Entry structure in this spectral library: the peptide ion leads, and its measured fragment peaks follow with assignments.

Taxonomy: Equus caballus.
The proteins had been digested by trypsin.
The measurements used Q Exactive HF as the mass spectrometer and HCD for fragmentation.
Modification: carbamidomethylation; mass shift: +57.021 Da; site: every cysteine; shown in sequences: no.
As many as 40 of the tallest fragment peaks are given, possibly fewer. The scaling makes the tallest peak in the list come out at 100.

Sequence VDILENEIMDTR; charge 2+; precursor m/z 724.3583
159.092/21.2
169.098/10.2
173.128/38.0
175.119/13.1 [y1]
186.123/15.8
187.108/16.3 [a2]
199.181/22.9 [internal-IL-CO]
201.124/26.6 [internal-DI-CO]
214.119/13.1
215.102/25.8 [b2]
227.175/10.2 [internal-IL]
228.157/59.1
228.189/26.2
229.119/10.2 [internal-DI]
243.133/11.2 [internal-LE]
263.140/13.9
276.167/66.8 [y2]
315.165/10.6
328.186/44.3 [b3]
341.185/10.1
342.200/10.8 [internal-DIL]
391.195/10.1 [y3]
522.235/12.5 [y4]
635.319/22.7 [y5]
681.372/28.7
706.313/9.6
758.847/9.9
764.362/22.8 [y6]
780.740/15.6
781.074/11.2
813.393/14.1 [b7]
815.379/14.1
869.513/10.3
878.406/56.0 [y7]
889.366/10.2
989.448/12.3
990.430/9.5
1007.447/100.0 [y8]
1120.530/66.6 [y9]
1233.633/9.7
Assignment confidence: 99%

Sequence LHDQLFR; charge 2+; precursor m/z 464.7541
110.071/27.5 [H immonium]
129.102/25.7
130.086/8.2
141.102/50.8
147.113/14.0
157.097/9.9
166.061/21.1
169.097/50.5
175.119/13.2 [y1]
223.156/14.1 [a2]
228.154/11.8
228.187/8.6
234.123/19.1
240.134/30.9
242.151/8.6
248.161/11.8
251.151/34.5 [b2]
253.095/8.7
270.181/7.6
311.209/8.5
339.203/10.0
341.220/9.4
361.027/9.6
376.219/9.5
400.231/18.9
408.212/100.0 [y6++]
489.303/12.7
490.305/14.2
563.331/26.7 [y4]
588.372/11.6
589.375/22.5
642.360/8.2
678.357/88.3 [y5]
688.442/19.3
758.478/11.8
759.480/48.4
771.398/8.9
815.418/7.3 [y6]
829.521/10.3
830.518/54.3
Assignment confidence: 99%

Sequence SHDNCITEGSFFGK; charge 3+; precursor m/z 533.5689
175.119/6.2
184.108/4.1
195.076/14.0
199.108/7.3
204.134/6.0 [y2]
212.103/18.7
213.085/3.6
225.099/6.1 [b2]
227.103/10.0
228.169/6.6
274.187/5.5
282.108/5.9
293.606/3.5
306.108/4.4
307.092/4.8
324.119/15.8
341.146/14.4
351.203/9.3 [y3]
363.729/15.2
387.270/7.2
414.667/4.4 [b7++]
454.168/5.3 [b4]
467.770/4.0
471.194/8.1
476.777/9.5
481.769/14.8
495.766/9.3
500.355/8.2
507.767/3.8
516.771/14.0
523.189/7.0
586.204/3.7 [a5]
614.198/23.1 [b5]
629.401/4.6
642.324/14.1 [y6]
726.451/100.0
771.367/9.2 [y7]
837.483/13.4
855.496/12.2
872.414/16.0 [y8]
Assignment confidence: 99%

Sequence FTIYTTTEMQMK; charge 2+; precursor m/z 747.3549
159.091/22.9
175.119/15.3
176.107/34.1
187.144/26.9 [internal-TI-CO]
204.133/26.4
215.137/13.2 [internal-TI]
221.128/66.5 [a2]
228.169/90.8
231.114/62.8 [b2-H2O]
248.160/14.3
249.122/70.0 [b2]
249.159/34.9 [internal-IY-CO]
260.106/10.9 [internal-MQ]
277.153/14.3 [internal-IY]
278.152/12.7 [y2]
344.198/69.7 [b3-H2O]
345.196/16.1
388.201/12.5 [y3-H2O]
389.189/13.2 [y3-NH3]
406.209/22.9 [y3]
512.247/17.7
537.253/35.6 [y4]
543.316/37.6
666.287/18.4 [y5]
675.301/27.6
710.423/12.9
729.372/18.1
767.340/27.7 [y6]
859.363/26.9
868.388/59.5 [y7]
923.572/13.2
936.422/13.7
951.571/48.2
969.436/100.0 [y8]
989.969/10.2
1132.504/96.0 [y9]
1134.487/15.0
1245.576/33.5 [y10]
1290.735/21.6
1346.598/10.3
Assignment confidence: 99%

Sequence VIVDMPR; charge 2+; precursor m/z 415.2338
102.055/5.3
110.071/21.1
120.081/70.6
129.103/4.0
136.076/29.3
147.113/3.4
175.119/9.3 [y1]
185.165/80.7 [a2]
191.118/17.7
209.140/14.0
213.160/26.5 [b2]
220.639/4.6
228.156/7.1
237.135/10.1
249.161/7.5
251.151/10.5
255.145/12.9 [y2-NH3]
272.171/5.9 [y2]
276.156/3.6
283.145/11.7
340.677/4.1
349.683/4.0
350.224/5.2
387.245/5.1
388.203/9.0
388.536/6.0
403.213/49.3 [y3]
440.275/8.9
463.740/6.4
465.245/3.6
513.273/5.6
517.754/3.7
518.240/28.1 [y4]
569.319/3.7
581.801/9.1
617.308/100.0 [y5]
698.357/6.1
730.391/13.0 [y6]
798.374/3.6
813.387/7.5
Assignment confidence: 99%